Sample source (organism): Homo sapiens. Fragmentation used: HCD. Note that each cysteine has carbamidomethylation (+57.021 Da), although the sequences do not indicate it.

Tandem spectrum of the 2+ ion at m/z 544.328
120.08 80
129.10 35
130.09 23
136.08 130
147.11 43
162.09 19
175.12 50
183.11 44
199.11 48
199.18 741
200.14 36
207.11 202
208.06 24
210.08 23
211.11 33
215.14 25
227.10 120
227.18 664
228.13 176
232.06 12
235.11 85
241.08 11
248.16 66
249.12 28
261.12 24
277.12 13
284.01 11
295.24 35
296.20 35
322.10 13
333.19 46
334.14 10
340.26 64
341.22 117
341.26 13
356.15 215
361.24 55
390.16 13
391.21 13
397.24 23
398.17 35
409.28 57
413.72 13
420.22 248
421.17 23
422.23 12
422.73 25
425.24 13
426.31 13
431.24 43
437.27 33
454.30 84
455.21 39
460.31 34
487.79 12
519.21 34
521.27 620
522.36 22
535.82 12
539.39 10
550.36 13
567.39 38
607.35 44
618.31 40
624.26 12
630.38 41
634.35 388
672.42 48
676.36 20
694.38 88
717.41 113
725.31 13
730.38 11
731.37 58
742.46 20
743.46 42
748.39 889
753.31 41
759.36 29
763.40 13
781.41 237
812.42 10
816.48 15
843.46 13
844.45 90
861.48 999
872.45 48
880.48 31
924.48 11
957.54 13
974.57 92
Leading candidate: LLLNLTSSAR, 0.99
Mods: none
Elemental formula: C47H86N14O15
Calculated mass: 1086.6397 Da
Intensity explained: 68%
Bonds covered: 8 of 9
From protein: Tubulin epsilon chain (TUBE1, Q9UJT0)
Stretches of unproven order: S8-A9
Peak assignments:
y1: 175.12
a2: 199.18
int LN-CO: 200.14
int LT: 215.14
b2: 227.18
int LN: 228.13
y3: 333.19
b3: 340.26
int LLN: 341.22
y4: 420.22
y8-H2O^2: 422.23
y8-NH3^2: 422.73
a4: 426.31
y8^2: 431.24
b4-NH3: 437.27
b4: 454.30
y9^2: 487.79
y5: 521.27
prec-NH3^2: 535.82
a5: 539.39
b5-NH3: 550.36
b5: 567.39
y6: 634.35
y7-H2O: 730.38
y7-NH3: 731.37
y7: 748.39
y8-NH3: 844.45
y8: 861.48
y9-NH3: 957.54
y9: 974.57